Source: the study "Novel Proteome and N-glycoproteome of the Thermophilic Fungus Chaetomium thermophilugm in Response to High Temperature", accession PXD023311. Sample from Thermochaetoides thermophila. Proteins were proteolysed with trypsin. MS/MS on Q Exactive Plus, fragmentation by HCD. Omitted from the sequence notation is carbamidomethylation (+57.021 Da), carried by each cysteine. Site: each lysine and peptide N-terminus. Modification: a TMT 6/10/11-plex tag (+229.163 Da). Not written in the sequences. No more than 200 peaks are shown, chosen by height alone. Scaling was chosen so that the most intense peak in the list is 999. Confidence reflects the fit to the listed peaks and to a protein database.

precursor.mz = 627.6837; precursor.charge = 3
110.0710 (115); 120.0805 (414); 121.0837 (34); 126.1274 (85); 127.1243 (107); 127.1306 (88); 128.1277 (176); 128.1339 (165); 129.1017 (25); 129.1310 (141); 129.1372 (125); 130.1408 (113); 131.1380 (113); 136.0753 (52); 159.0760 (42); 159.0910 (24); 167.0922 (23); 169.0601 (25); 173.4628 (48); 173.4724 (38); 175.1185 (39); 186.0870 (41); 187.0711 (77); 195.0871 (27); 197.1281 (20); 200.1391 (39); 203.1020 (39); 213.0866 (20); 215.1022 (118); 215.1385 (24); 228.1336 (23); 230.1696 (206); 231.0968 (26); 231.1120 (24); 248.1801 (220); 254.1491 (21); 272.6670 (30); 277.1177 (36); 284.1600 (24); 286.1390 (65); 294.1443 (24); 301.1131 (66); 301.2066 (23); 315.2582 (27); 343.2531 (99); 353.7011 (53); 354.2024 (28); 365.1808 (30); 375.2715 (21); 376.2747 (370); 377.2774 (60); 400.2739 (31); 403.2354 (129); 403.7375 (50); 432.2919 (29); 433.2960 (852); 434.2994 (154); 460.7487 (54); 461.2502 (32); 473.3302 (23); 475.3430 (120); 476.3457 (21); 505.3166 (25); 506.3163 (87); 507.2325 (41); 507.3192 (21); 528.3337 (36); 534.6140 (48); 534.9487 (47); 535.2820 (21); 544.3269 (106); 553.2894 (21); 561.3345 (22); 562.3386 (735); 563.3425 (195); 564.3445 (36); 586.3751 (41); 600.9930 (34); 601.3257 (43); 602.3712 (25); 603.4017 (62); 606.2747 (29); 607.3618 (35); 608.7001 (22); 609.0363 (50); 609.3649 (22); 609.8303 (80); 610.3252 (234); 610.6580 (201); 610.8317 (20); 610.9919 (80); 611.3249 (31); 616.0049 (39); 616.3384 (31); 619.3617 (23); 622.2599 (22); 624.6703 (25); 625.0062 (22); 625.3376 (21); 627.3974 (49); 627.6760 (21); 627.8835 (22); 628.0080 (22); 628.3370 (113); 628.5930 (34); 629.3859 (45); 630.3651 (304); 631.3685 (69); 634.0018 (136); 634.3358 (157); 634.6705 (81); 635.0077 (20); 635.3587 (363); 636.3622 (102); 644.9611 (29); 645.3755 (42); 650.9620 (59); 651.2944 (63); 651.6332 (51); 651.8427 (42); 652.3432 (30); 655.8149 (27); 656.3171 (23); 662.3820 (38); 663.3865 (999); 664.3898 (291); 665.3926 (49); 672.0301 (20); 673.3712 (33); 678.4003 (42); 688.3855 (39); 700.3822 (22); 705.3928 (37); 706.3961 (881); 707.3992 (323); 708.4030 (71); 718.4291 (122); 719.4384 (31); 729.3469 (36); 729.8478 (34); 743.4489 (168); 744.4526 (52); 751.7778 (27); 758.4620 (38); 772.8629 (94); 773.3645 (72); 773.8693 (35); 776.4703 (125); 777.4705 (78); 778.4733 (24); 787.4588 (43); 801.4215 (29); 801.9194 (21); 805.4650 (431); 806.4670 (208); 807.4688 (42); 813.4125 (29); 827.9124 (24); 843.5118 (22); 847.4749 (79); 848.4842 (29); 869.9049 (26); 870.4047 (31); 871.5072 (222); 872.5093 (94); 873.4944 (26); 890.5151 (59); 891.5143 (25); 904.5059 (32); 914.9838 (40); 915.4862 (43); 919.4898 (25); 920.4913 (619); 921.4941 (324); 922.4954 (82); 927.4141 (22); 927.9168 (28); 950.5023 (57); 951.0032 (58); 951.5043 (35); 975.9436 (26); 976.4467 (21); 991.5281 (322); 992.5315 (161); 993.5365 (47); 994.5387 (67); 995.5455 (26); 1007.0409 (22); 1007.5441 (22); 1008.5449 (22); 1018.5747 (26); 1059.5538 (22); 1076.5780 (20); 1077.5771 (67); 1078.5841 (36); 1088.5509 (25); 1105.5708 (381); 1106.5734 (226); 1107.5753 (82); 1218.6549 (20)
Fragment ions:
126.1274 → tag reporter
127.1243 → tag reporter
127.1306 → tag reporter
128.1277 → tag reporter
128.1339 → tag reporter
129.1310 → tag reporter
129.1372 → tag reporter
130.1408 → tag reporter
131.1380 → tag reporter
136.0753 → imm. Y
159.0760 → internal DA-28
186.0870 → internal AN
187.0711 → internal DA
197.1281 → internal LT-18
200.1391 → internal NL-28
203.1020 → internal TE-28
213.0866 → internal TE-18
215.1022 → internal VD
215.1385 → internal LT
228.1336 → internal NL
230.1696 → intact tag
231.0968 → internal TE
272.6670 → y3-18^2+
286.1390 → internal AVD
301.1131 → internal DAN
315.2582 → a1
343.2531 → b1
376.2747 → y1
377.2774 → y1 iso1
433.2960 → y2
434.2994 → y2 iso1
506.3163 → b2
507.3192 → b2 iso1
544.3269 → y3-18
562.3386 → y3
563.3425 → y3 iso1
564.3445 → y3 iso2
607.3618 → a3
635.3587 → b3
636.3622 → b3 iso1
645.3755 → y4-18
663.3865 → y4
664.3898 → y4 iso1
665.3926 → y4 iso2
678.4003 → a4
688.3855 → b4-18
706.3961 → b4
707.3992 → b4 iso1
708.4030 → b4 iso2
758.4620 → y5-18
776.4703 → y5
777.4705 → a5
778.4733 → a5 iso1
787.4588 → b5-18
805.4650 → b5
806.4670 → b5 iso1
807.4688 → b5 iso2
873.4944 → y6-17
890.5151 → y6
891.5143 → y6 iso1
920.4913 → b6
921.4941 → b6 iso1
922.4954 → b6 iso2
991.5281 → b7
992.5315 → b7 iso1
993.5365 → b7 iso2
1059.5538 → y8-17
1076.5780 → y8
1077.5771 → a8
1078.5841 → a8 iso1
1088.5509 → b8-17
1105.5708 → b8
1106.5734 → b8 iso1
1107.5753 → b8 iso2
1218.6549 → b9
Top hit: IYEAVDANLTEGK, 99%
Elemental formula: C78[13C]8H139N17[15N]2O27
Share of listed intensity explained: 64%
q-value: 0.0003
Precursor neutral mass: 1880.029 Da
Residues the ladder does not order: none